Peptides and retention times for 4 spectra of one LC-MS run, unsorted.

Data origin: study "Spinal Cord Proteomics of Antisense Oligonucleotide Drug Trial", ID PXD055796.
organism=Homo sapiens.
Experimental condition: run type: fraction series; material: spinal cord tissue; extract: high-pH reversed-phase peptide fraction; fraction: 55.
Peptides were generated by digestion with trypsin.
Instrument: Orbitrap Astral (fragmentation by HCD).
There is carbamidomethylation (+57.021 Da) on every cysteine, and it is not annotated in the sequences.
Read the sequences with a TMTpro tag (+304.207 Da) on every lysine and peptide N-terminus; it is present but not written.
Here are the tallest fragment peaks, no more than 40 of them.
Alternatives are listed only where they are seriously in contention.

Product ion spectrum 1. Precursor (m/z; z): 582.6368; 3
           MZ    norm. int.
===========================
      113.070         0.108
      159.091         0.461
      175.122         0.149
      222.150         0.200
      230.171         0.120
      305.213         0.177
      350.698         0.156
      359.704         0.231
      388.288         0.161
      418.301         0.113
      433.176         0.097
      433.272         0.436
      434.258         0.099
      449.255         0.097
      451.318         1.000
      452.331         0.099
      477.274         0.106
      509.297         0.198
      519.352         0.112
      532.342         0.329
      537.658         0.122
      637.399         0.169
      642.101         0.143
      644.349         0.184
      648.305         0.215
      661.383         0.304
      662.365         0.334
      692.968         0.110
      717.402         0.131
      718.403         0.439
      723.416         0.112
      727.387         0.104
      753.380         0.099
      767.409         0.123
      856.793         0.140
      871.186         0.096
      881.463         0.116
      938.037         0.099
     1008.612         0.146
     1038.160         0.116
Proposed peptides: {"QVEGM[+15.9949]EDWK": "almost certain, 99%"}
Annotation:
immonium W: 159.09
whole tag: 305.21
int(VEGM[+15.9949]): 433.18
b1+: 433.27
y1+: 451.32
b2+: 532.34
y2+: 637.40
b3-NH3+: 644.35
b3+: 661.38
b4+: 718.40
y4+: 881.46
Elution time: 4.1 minutes

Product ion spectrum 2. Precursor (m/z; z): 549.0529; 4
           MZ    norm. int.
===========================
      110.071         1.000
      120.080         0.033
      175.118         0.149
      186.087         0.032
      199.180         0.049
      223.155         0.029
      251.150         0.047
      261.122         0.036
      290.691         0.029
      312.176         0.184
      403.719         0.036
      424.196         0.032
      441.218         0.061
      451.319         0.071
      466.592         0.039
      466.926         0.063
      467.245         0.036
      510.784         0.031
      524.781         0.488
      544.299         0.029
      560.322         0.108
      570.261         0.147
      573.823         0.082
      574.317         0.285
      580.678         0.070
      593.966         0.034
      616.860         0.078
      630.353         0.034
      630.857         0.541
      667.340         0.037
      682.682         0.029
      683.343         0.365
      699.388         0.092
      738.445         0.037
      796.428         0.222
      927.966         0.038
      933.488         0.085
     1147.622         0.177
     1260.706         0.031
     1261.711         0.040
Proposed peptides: {"TRDELEVIHLIEEHR": "almost certain, 99%"}
Annotation:
immonium H: 110.07
y1+: 175.12
int(IH-CO): 223.16
int(IH): 251.15
y2+: 312.18
b4++: 403.72
y3-NH3+: 424.20
y3+: 441.22
b9+++: 466.59
b9+++ 13C: 466.93
y7++: 467.25
b6++: 524.78
y4+: 570.26
b7++: 574.32
b8++: 630.86
y5+: 683.34
b9++: 699.39
y6+: 796.43
y7+: 933.49
b7+: 1147.62
b8+: 1260.71
b8+ 13C: 1261.71
Elution time: 7.1 minutes

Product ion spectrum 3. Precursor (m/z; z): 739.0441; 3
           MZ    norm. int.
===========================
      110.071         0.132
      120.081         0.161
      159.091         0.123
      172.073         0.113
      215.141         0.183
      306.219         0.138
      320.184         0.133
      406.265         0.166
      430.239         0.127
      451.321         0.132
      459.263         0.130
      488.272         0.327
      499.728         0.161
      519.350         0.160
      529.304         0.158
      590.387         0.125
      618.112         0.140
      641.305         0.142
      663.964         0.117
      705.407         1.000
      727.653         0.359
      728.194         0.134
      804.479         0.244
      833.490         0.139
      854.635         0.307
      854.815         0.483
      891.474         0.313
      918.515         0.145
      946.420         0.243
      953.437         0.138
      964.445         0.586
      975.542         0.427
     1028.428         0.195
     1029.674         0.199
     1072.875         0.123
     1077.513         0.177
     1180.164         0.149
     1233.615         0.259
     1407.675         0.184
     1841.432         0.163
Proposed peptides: {"TLADVNGVIEEEFTM[+15.9949]AR": "almost certain, 99%"}
Annotation:
immonium F: 120.08
b1+: 406.27
y4-CH4SO+: 430.24
b2+: 519.35
b3+: 590.39
y5+: 641.31
b4+: 705.41
b5+: 804.48
b6+: 918.52
b7+: 975.54
y8+: 1028.43
y9-CH4SO+: 1077.51
y11-CH4SO+: 1233.62
Elution time: 12.8 minutes

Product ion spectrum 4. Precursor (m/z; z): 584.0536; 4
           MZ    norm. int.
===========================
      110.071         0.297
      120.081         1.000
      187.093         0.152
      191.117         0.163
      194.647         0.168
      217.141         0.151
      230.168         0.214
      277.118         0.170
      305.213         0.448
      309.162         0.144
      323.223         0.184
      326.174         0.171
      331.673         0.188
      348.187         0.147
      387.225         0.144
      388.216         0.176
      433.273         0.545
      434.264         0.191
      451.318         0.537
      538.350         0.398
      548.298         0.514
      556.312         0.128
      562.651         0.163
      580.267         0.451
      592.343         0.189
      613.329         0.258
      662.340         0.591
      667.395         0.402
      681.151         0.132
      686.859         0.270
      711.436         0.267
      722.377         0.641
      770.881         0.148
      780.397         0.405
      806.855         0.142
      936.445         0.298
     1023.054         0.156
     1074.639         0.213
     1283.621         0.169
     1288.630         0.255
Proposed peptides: {"QDNLDAFNERDPYK": "almost certain, 99%"}
Annotation:
immonium F: 120.08
whole tag: 305.21
b1+: 433.27
y1+: 451.32
b2+: 548.30
y6++: 556.31
y7++: 613.33
b3+: 662.34
y8++: 686.86
y3+: 711.44
y9++: 722.38
y10-H2O++: 770.88
Elution time: 5.3 minutes